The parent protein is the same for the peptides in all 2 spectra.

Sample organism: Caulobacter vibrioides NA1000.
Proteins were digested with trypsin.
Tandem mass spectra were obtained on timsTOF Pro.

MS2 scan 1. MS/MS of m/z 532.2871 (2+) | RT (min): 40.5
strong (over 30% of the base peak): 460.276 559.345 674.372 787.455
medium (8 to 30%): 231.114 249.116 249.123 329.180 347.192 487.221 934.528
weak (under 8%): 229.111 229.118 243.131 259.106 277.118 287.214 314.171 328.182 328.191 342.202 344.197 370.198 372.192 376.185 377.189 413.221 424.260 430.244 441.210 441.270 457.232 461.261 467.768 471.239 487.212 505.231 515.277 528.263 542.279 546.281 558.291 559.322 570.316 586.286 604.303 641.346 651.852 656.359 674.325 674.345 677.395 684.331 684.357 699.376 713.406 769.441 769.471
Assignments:
| m/z | ion |
|---|---|
| 674.372 | y6 |
| 787.455 | y7 |
| 460.276 | y4 |
| 559.345 | y5 |
| 249.123 | a2 |
| 347.192 | y3 |
| 329.180 | y3-H2O |
| 934.528 | y8 |
| 487.221 | b4-H2O |
| 457.232 | int DVLE |
| 277.118 | b2 |
| 372.192 | b3-H2O |
| 586.286 | b5-H2O |
| 342.202 | int VLE |
| 467.768 | y8++ |
| 441.270 | int IDVL |
| 656.359 | y6-H2O |
| 314.171 | int LEA |
| 604.303 | b5 |
| 229.118 | int ID |
| 505.231 | b4 |
| 699.376 | b6-H2O |
| 769.441 | y7-H2O |
| 376.185 | int FID |
| 259.106 | b2-H2O |
First choice: EFIDVLEAK - 99%

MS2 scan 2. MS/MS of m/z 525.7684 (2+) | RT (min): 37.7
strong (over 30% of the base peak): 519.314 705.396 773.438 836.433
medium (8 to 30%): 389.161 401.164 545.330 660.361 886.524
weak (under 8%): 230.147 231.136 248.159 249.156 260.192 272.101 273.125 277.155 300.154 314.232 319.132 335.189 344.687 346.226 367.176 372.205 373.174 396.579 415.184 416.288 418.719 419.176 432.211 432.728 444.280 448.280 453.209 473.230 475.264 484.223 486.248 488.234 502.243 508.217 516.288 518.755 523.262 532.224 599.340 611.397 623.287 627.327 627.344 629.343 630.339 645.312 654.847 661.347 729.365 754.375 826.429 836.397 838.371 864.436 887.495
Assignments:
| m/z | ion |
|---|---|
| 705.396 | y6 |
| 836.433 | y7 |
| 519.314 | y5 |
| 389.161 | int MWA |
| 448.280 | y4 |
| 335.189 | y3 |
| 344.687 | y6-NH3++ |
| 488.234 | int VMWA |
| 230.147 | y2-H2O |
| 418.719 | y7++ |
| 248.159 | y2 |
| 532.224 | b4 |
| 231.136 | y2-NH3 |
First choice: DVMWAISTK - 99%
Probably co-isolated: YLLDEGVLK, 2+, precursor 525.30. Ions: b2 277.155, y4 416.288, y5 545.330, y6 660.361, y7 773.438, y8 886.524

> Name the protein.
3-polyprenyl-4-hydroxybenzoate decarboxylase (CCNA_00315, A0A0H3C3A6).

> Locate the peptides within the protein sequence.
EFIDVLEAK (8-16), DVMWAISTK (422-430).

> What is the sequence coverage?
The coverage comes to 18 of 509 residues, or 4%.